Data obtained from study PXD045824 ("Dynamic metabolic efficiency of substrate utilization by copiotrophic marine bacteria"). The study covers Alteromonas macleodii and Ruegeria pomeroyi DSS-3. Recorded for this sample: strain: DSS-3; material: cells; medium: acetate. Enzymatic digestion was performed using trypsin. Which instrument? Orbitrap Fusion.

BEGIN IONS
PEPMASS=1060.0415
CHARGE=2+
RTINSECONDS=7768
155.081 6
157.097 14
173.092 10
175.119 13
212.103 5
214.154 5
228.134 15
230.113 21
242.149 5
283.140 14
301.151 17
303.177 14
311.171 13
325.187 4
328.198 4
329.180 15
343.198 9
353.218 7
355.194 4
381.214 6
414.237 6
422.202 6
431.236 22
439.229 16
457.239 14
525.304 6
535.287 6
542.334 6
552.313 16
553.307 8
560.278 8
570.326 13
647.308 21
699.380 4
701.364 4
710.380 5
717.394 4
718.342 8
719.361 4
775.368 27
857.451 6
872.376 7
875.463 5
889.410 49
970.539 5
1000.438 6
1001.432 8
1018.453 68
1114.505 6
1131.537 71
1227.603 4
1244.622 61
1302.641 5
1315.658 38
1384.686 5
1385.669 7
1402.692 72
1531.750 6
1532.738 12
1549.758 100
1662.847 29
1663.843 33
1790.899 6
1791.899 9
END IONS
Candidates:
#1 GVATQIFSALLENGASEQGAR [99%]
Formula: C90H147N27O32; Explained intensity: 92%; Bond coverage: 18 of 20; From protein: ATP synthase gamma chain (atpG, Q5LNP0); Observed mass: 2118.068 Da; Residues whose order the peaks leave open: G1-V2, G19-A20
Fragment ions:
1549.758,y(15)
1402.692,y(14)
1131.537,y(11)
1018.453,y(10)
1244.622,y(12)
889.410,y(9)
1315.658,y(13)
1663.843,y(16) 13C
1662.847,y(16)
775.368,y(8)
431.236,y(4)
230.113,internal TQ
647.308,y(6)
301.151,internal ATQ
439.229,b(5)-H2O
552.313,b(6)-H2O
228.134,b(3)
329.180,b(4)
303.177,y(3)
457.239,b(5)
157.097,b(2)
283.140,internal ATQ-H2O
175.119,y(1)
311.171,b(4)-H2O
570.326,b(6)
1532.738,y(15)-NH3
173.092,internal AT
343.198,internal TQI
1791.899,y(17) 13C
1001.432,y(10)-NH3
560.278,y(5)
718.342,y(7)
1385.669,y(14)-NH3
1531.750,y(15)-H2O
1790.899,y(17)
857.451,b(9)-H2O
155.081,internal AT-H2O
414.237,internal ATQI
1000.438,y(10)-H2O
1114.505,y(11)-NH3
242.149,internal QI
214.154,internal QI-CO
875.463,b(9)
970.539,b(10)-H2O
212.103,internal TQ-H2O
717.394,b(7)
699.380,b(7)-H2O
1227.603,y(12)-NH3
325.187,internal TQI-H2O